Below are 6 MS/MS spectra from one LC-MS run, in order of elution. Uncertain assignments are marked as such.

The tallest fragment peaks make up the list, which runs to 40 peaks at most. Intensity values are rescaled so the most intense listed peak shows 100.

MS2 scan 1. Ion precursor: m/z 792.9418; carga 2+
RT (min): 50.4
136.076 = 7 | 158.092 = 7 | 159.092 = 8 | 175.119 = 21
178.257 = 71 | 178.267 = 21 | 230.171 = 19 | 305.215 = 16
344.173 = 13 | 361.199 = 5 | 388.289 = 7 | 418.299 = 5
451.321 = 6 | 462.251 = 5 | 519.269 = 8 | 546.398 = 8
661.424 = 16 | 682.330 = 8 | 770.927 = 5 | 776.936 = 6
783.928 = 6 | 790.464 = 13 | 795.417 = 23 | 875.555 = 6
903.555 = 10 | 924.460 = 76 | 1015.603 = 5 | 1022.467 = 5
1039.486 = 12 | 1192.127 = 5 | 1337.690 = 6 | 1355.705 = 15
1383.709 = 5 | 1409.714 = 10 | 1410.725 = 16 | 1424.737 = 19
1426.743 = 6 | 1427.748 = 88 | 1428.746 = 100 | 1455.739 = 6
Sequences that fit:
#1 [+304.2071]-KLDELYGTWR [60%]
#2 K[+304.2071]LDELYGTWR [35%]
Localization is not certain.
Annotation for the leading candidate:
136.076 = 7 imm Y | 158.092 = 7 y_1-NH3 | 159.092 = 8 imm W | 175.119 = 21 y_1
178.257 = 71 n/a | 178.267 = 21 n/a | 230.171 = 19 n/a | 305.215 = 16 tag ion
344.173 = 13 y_2-NH3 | 361.199 = 5 y_2 | 388.289 = 7 n/a | 418.299 = 5 n/a
451.321 = 6 n/a | 462.251 = 5 y_3 | 519.269 = 8 y_4 | 546.398 = 8 b_2
661.424 = 16 b_3 | 682.330 = 8 y_5 | 770.927 = 5 n/a | 776.936 = 6 n/a
783.928 = 6 precursor-H2O²⁺ | 790.464 = 13 b_4 | 795.417 = 23 y_6 | 875.555 = 6 a_5
903.555 = 10 b_5 | 924.460 = 76 y_7 | 1015.603 = 5 n/a | 1022.467 = 5 y_8-NH3
1039.486 = 12 y_8 | 1192.127 = 5 n/a | 1337.690 = 6 n/a | 1355.705 = 15 n/a
1383.709 = 5 n/a | 1409.714 = 10 n/a | 1410.725 = 16 n/a | 1424.737 = 19 n/a
1426.743 = 6 n/a | 1427.748 = 88 n/a | 1428.746 = 100 n/a | 1455.739 = 6 n/a

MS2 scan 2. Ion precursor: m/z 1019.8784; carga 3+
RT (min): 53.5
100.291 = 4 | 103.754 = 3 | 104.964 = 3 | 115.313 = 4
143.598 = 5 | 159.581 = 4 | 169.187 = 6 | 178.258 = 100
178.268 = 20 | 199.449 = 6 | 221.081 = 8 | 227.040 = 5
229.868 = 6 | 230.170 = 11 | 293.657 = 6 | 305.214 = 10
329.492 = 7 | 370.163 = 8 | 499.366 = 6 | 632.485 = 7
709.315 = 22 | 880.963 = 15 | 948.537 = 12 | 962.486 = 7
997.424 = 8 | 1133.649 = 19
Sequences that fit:
#1 [+304.2071]-C[+57.0215]EDITQNYK[+304.2071]YPAGSLQEK[+304.2071] as its M+1 isotope [60%]
Annotation:
100.291 = 4 n/a | 103.754 = 3 n/a | 104.964 = 3 n/a | 115.313 = 4 n/a
143.598 = 5 n/a | 159.581 = 4 n/a | 169.187 = 6 n/a | 178.258 = 100 n/a
178.268 = 20 n/a | 199.449 = 6 n/a | 221.081 = 8 n/a | 227.040 = 5 n/a
229.868 = 6 n/a | 230.170 = 11 n/a | 293.657 = 6 n/a | 305.214 = 10 tag ion
329.492 = 7 n/a | 370.163 = 8 n/a | 499.366 = 6 n/a | 632.485 = 7 n/a
709.315 = 22 b_3 | 880.963 = 15 b_9²⁺ | 948.537 = 12 y_6-NH3 | 962.486 = 7 b_10²⁺
997.424 = 8 n/a | 1133.649 = 19 y_8

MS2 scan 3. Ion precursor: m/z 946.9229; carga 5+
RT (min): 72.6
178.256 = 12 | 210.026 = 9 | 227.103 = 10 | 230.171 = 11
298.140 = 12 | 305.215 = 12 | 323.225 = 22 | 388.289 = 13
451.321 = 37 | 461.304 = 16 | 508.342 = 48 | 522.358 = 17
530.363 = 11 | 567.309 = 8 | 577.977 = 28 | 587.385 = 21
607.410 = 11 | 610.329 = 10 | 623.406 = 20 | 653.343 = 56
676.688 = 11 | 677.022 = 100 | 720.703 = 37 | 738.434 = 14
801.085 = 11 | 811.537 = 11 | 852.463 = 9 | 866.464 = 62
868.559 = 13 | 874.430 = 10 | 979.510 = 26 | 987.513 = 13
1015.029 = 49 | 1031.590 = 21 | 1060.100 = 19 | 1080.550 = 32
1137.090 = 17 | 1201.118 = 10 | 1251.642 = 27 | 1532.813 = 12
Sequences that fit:
#1 [+304.2071]-SGRAQVHVSEEGGEPEAMLQVLGPK[+304.2071]PALPEGTEDTAK[+304.2071] as its M+3 isotope [55%]
Annotation:
178.256 = 12 n/a | 210.026 = 9 n/a | 227.103 = 10 n/a | 230.171 = 11 n/a
298.140 = 12 n/a | 305.215 = 12 tag ion | 323.225 = 22 n/a | 388.289 = 13 n/a
451.321 = 37 y_1 | 461.304 = 16 n/a | 508.342 = 48 n/a | 522.358 = 17 y_2
530.363 = 11 n/a | 567.309 = 8 n/a | 577.977 = 28 n/a | 587.385 = 21 n/a
607.410 = 11 n/a | 610.329 = 10 n/a | 623.406 = 20 y_3 | 653.343 = 56 n/a
676.688 = 11 n/a | 677.022 = 100 n/a | 720.703 = 37 n/a | 738.434 = 14 y_4
801.085 = 11 n/a | 811.537 = 11 n/a | 852.463 = 9 n/a | 866.464 = 62 n/a
868.559 = 13 n/a | 874.430 = 10 n/a | 979.510 = 26 n/a | 987.513 = 13 n/a
1015.029 = 49 n/a | 1031.590 = 21 y_14²⁺ | 1060.100 = 19 y_15²⁺ | 1080.550 = 32 n/a
1137.090 = 17 n/a | 1201.118 = 10 n/a | 1251.642 = 27 y_9 | 1532.813 = 12 y_12

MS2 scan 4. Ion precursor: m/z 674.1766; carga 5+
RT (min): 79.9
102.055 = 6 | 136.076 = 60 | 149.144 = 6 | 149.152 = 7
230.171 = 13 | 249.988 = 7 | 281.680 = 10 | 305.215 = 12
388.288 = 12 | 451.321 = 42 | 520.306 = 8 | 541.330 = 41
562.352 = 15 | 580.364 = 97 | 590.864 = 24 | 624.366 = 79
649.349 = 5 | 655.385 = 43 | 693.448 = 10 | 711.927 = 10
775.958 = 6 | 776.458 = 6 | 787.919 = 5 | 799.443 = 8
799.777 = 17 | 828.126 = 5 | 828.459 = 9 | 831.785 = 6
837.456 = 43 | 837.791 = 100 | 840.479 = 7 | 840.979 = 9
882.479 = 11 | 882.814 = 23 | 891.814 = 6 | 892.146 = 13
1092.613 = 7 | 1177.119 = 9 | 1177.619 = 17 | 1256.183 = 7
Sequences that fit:
#1 [+304.2071]-TNEK[+304.2071]VELQELNDRFAN[+0.9840]YIEK[+304.2071] [40%]
#2 [+304.2071]-TNEK[+304.2071]VELQELN[+0.9840]DRFANYIEK[+304.2071] [35%]
#3 [+304.2071]-TNEK[+304.2071]VELQELNDRFANYIEK[+304.2071] as its M+1 isotope [10%]
Annotation for the leading candidate:
102.055 = 6 imm E | 136.076 = 60 imm Y | 149.144 = 6 n/a | 149.152 = 7 n/a
230.171 = 13 n/a | 249.988 = 7 n/a | 281.680 = 10 y_2-H2O²⁺ | 305.215 = 12 tag ion
388.288 = 12 n/a | 451.321 = 42 y_1 | 520.306 = 8 b_2 | 541.330 = 41 b_4²⁺
562.352 = 15 y_2-H2O | 580.364 = 97 y_2 | 590.864 = 24 b_5²⁺ | 624.366 = 79 n/a
649.349 = 5 b_3 | 655.385 = 43 b_6²⁺ | 693.448 = 10 y_3 | 711.927 = 10 b_7²⁺
775.958 = 6 b_8²⁺ | 776.458 = 6 b_8²⁺ 13C | 787.919 = 5 y_10²⁺ | 799.443 = 8 b_15³⁺
799.777 = 17 b_15³⁺ 13C | 828.126 = 5 n/a | 828.459 = 9 n/a | 831.785 = 6 n/a
837.456 = 43 n/a | 837.791 = 100 b_16³⁺ | 840.479 = 7 b_9²⁺ | 840.979 = 9 b_9²⁺ 13C
882.479 = 11 n/a | 882.814 = 23 n/a | 891.814 = 6 n/a | 892.146 = 13 b_17³⁺
1092.613 = 7 n/a | 1177.119 = 9 n/a | 1177.619 = 17 n/a | 1256.183 = 7 b_16²⁺

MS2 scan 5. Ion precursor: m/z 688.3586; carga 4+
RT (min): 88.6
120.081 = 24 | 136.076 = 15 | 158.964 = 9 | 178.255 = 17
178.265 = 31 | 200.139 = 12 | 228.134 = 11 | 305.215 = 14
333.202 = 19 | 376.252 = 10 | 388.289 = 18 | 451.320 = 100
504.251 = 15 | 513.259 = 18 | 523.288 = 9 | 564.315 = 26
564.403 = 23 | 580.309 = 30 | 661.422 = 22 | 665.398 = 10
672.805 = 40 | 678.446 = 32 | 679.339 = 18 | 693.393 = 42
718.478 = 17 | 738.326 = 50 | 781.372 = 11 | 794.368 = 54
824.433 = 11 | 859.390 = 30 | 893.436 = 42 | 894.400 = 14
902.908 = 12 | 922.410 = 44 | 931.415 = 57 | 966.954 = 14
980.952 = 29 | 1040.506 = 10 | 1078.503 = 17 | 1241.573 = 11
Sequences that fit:
#1 [+304.2071]-AM[+15.9949]GIMNSFVNDIFERIAGEASR as its M+2 isotope [50%]
Annotation:
120.081 = 24 imm F | 136.076 = 15 n/a | 158.964 = 9 n/a | 178.255 = 17 n/a
178.265 = 31 n/a | 200.139 = 12 n/a | 228.134 = 11 n/a | 305.215 = 14 tag ion
333.202 = 19 n/a | 376.252 = 10 b_1 | 388.289 = 18 n/a | 451.320 = 100 n/a
504.251 = 15 n/a | 513.259 = 18 n/a | 523.288 = 9 b_2 | 564.315 = 26 n/a
564.403 = 23 n/a | 580.309 = 30 b_3 | 661.422 = 22 n/a | 665.398 = 10 a_4
672.805 = 40 n/a | 678.446 = 32 n/a | 679.339 = 18 n/a | 693.393 = 42 b_4
718.478 = 17 n/a | 738.326 = 50 n/a | 781.372 = 11 n/a | 794.368 = 54 n/a
824.433 = 11 b_5 | 859.390 = 30 n/a | 893.436 = 42 n/a | 894.400 = 14 n/a
902.908 = 12 n/a | 922.410 = 44 n/a | 931.415 = 57 n/a | 966.954 = 14 n/a
980.952 = 29 n/a | 1040.506 = 10 n/a | 1078.503 = 17 n/a | 1241.573 = 11 n/a

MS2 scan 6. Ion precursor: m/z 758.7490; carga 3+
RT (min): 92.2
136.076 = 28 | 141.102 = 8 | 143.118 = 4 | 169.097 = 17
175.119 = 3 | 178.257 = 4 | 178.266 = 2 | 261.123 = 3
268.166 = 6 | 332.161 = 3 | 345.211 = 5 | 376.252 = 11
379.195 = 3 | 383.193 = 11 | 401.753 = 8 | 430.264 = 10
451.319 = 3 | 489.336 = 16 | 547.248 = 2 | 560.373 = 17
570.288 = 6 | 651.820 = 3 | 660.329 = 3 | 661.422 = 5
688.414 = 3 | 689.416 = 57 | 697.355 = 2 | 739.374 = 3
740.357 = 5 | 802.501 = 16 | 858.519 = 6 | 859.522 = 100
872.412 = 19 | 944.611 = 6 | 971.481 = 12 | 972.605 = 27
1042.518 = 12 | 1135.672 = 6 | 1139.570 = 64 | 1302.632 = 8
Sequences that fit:
#1 [+304.2071]-AIAELGIYPAVDPLD[-18.0106]STSR [30%]
#2 [+304.2071]-AIAELGIYPAVDPLDST[-18.0106]SR [25%]
#3 [+304.2071]-AIAELGIYPAVDPLDSTS[-18.0106]R [15%]
#4 [+304.2071]-AIAELGIYPAVDPLDS[-18.0106]TSR [15%]
Localization is not certain.
Annotation for the leading candidate:
136.076 = 28 imm Y | 141.102 = 8 internal PA-CO | 143.118 = 4 n/a | 169.097 = 17 internal PA
175.119 = 3 y_1 | 178.257 = 4 n/a | 178.266 = 2 n/a | 261.123 = 3 internal YP
268.166 = 6 internal PAV | 332.161 = 3 internal YPA | 345.211 = 5 n/a | 376.252 = 11 b_1
379.195 = 3 y_7²⁺ | 383.193 = 11 internal PAVD | 401.753 = 8 n/a | 430.264 = 10 n/a
451.319 = 3 n/a | 489.336 = 16 b_2 | 547.248 = 2 y_5 | 560.373 = 17 b_3
570.288 = 6 y_11²⁺ | 651.820 = 3 y_12²⁺ | 660.329 = 3 y_6 | 661.422 = 5 a_4
688.414 = 3 n/a | 689.416 = 57 b_4 | 697.355 = 2 n/a | 739.374 = 3 y_7-H2O
740.357 = 5 y_7-NH3 | 802.501 = 16 b_5 | 858.519 = 6 n/a | 859.522 = 100 b_6
872.412 = 19 y_8 | 944.611 = 6 a_7 | 971.481 = 12 y_9 | 972.605 = 27 b_7
1042.518 = 12 y_10 | 1135.672 = 6 b_8 | 1139.570 = 64 y_11 | 1302.632 = 8 y_12

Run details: This sample is of Mus musculus origin. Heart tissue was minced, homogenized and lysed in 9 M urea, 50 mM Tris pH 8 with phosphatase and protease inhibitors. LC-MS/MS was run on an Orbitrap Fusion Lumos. The digesting enzyme was trypsin. Data were collected with HCD fragmentation on Orbitrap Fusion Lumos.